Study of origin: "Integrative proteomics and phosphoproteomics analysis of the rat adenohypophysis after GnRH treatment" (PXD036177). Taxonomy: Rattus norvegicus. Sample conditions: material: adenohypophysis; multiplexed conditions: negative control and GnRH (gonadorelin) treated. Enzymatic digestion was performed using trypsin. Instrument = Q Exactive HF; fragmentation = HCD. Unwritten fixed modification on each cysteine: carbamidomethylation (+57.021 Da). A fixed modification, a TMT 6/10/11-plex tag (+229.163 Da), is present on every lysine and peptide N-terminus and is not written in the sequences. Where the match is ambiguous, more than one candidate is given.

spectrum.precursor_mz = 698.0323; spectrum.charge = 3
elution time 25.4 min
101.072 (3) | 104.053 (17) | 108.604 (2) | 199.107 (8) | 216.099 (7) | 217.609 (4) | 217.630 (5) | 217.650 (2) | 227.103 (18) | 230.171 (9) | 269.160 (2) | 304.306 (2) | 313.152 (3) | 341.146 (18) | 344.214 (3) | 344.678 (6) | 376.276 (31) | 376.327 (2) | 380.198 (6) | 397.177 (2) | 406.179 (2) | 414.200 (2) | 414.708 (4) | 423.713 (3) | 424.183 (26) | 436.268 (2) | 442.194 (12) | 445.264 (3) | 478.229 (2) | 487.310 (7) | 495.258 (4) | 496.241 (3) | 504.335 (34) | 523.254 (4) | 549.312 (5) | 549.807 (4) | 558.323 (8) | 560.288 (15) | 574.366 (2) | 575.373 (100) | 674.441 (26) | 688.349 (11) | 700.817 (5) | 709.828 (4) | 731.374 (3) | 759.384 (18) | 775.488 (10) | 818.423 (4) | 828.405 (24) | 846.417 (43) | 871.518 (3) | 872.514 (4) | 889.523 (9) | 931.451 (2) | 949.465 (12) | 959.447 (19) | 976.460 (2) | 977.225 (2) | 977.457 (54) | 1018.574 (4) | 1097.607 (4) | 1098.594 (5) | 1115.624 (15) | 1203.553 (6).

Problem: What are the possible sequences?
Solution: NTDQASMPENTVAQK
Certainty: very strong, 99%

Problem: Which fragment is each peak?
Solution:
376.276  y1
504.335  y2
575.373  y3
674.441  y4
775.488  y5
889.523  y6
1018.574  y7
1115.624  y8
558.323  y8++
344.214  b1
445.264  b2
560.288  b3
688.349  b4
759.384  b5
846.417  b6
977.457  b7
1203.553  b9
487.310  y2-NH3
871.518  y6-H2O
436.268  y6-H2O++
1097.607  y8-H2O
1098.594  y8-NH3
549.312  y8-H2O++
549.807  y8-NH3++
828.405  b6-H2O
959.447  b7-H2O
818.423  a6
949.465  a7
199.107  int(PE-CO)
216.099  int(NT)
227.103  int(PE)
341.146  int(PEN)
442.194  int(PENT)
101.072  Q immonium
104.053  M immonium
230.171  cleaved tag

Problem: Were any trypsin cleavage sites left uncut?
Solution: None.

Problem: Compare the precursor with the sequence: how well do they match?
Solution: The theoretical value, m/z 698.0297, yields a relative error of +3.8 ppm.

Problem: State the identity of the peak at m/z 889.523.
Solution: Peak at m/z 889.523, assigned y6: the last 6 residues (NTVAQK), charge 1+.

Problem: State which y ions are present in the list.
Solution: y1, y2, y3, y4, y5, y6, y7 and y8.